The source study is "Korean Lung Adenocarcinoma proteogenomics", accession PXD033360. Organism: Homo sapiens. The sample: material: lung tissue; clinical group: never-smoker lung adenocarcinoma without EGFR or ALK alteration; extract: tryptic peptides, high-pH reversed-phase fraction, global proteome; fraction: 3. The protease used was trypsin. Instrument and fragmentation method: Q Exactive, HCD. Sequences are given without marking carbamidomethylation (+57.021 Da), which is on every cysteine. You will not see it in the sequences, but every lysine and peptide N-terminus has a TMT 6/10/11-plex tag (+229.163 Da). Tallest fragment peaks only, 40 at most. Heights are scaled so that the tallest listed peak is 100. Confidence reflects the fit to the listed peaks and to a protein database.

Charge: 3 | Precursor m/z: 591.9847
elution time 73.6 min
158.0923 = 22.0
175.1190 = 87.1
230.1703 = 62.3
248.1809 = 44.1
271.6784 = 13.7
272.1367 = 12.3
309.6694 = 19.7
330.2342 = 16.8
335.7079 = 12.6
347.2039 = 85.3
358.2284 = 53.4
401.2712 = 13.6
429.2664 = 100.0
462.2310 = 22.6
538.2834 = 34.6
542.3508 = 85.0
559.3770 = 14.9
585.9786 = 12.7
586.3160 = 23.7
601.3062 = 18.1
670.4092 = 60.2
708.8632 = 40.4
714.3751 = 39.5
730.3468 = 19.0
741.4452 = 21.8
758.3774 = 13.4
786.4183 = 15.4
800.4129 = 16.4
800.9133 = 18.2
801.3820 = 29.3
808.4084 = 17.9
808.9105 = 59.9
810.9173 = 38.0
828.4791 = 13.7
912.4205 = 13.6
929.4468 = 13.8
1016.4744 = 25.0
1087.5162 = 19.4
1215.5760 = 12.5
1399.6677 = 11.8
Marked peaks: y1-NH3 at 158.0923, y1 at 175.1190, intact tag at 230.1703, internal RD at 272.1367, y5++ at 309.6694, a1 at 330.2342, y3 at 347.2039, b1 at 358.2284, a2 at 401.2712, b2 at 429.2664, y4 at 462.2310, b3 at 542.3508, parent-H2O+++ at 585.9786, parent-NH3+++ at 586.3160, y5-NH3 at 601.3062, b4 at 670.4092, y13++ at 708.8632, b11++ at 714.3751, y6-NH3 at 730.3468, b5 at 741.4452, b13++ at 800.4129, b13++ isotope at 800.9133, y7-NH3 at 801.3820, b6 at 828.4791, y8-NH3 at 929.4468, y9-NH3 at 1016.4744, y10-NH3 at 1087.5162, y11-NH3 at 1215.5760
Putative peptide: QALQASQAERDTAR
Estimated confidence: very strong, 99%
Lower-ranked matches: none found
Formula: C69[13C]4H125N24[15N]O26 | Theoretical neutral mass: 1772.9332 Da | Error: -0.5 ppm | Matched intensity: 77% | Cleavages seen: 10 of 13 | Stretches of unproven order: Q7-E9, T12-A13